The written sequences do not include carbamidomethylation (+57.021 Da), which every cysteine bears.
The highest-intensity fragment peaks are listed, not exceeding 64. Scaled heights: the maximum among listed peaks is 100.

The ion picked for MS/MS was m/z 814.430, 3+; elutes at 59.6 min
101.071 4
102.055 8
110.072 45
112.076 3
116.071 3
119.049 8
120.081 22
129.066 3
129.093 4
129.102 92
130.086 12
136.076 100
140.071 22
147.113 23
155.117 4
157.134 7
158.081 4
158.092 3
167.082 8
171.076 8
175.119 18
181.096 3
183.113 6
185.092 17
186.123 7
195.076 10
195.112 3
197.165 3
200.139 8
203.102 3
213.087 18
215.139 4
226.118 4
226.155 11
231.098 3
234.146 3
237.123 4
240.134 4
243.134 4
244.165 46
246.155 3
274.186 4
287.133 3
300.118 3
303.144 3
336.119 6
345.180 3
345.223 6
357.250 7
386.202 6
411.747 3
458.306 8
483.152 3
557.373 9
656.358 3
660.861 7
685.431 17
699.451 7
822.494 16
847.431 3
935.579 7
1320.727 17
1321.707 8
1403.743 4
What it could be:
#1 KALEEAGFKM(+15.99)PCQLHQVIVAR - confident, 99%
Elemental formula: C107H177N31O30S2 | Calculated mass: 2440.2719 Da | Explained intensity: 29% | Backbone bonds with an ion: 10 of 20 | Protein match: Calpain-2 catalytic subunit (CAPN2, P17655) | Species: Homo sapiens | Observed mass: 2440.268 Da | Residues whose order the peaks leave open: K1-A2, L3-M10, P11-Q13
Marked peaks:
175.12: y1
246.16: y2
345.22: y3
458.31: y4
557.37: y5
685.43: y6
822.49: y7
411.75: y7++
935.58: y8
1320.73: y11
660.86: y11++
200.14: b2
158.09: y1-NH3
183.11: b2-NH3
101.07: immonium Q
102.06: immonium E
110.07: immonium H
120.08: immonium F

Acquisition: In terms of species, the sample is from Homo sapiens. Enzymatic digestion was performed using trypsin. Fragment ions were generated by HCD.